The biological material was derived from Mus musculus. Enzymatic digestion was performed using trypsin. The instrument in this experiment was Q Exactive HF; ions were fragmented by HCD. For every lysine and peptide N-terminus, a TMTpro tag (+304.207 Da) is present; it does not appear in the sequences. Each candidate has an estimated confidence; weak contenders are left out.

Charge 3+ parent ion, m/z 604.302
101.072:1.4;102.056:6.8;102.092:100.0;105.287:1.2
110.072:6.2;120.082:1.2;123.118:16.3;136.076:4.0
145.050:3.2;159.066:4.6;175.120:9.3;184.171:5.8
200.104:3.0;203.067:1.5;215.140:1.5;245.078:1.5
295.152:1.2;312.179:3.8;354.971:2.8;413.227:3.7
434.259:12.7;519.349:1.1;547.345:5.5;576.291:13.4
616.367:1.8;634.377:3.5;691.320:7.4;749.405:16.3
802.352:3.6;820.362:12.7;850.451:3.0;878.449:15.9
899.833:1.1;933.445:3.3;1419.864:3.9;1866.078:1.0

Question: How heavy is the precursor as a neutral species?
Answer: The calculation (m/z − 1.00728) × 3 returns 1809.884 Da.

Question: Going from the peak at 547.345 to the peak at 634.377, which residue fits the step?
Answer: It works out to 87.032, which fits serine (S) (residue mass 87.032).

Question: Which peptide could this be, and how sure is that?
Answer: ELSDEIEDYTHR, 99%

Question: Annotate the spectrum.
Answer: 175.120 [y1] | 312.179 [y2] | 413.227 [y3] | 576.291 [y4] | 691.320 [y5] | 820.362 [y6] | 933.445 [y7] | 434.259 [b1] | 547.345 [b2] | 634.377 [b3] | 749.405 [b4] | 878.449 [b5] | 295.152 [y2-17] | 802.352 [y6-18] | 616.367 [b3-18] | 519.349 [a2] | 850.451 [a5] | 203.067 [int(SD)] | 245.078 [int(DE)] | 102.056 [imm E] | 110.072 [imm H] | 136.076 [imm Y]

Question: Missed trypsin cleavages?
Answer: Missed cleavages: none.

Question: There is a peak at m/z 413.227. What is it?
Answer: The ion at m/z 413.227 is y3, corresponding to the last 3 residues (THR), charge 1+.

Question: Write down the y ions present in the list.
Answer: y1, y2, y3, y4, y5, y6 and y7.

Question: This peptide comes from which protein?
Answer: Protein SCAI (Scai, Q8C8N2), residues 204 to 215.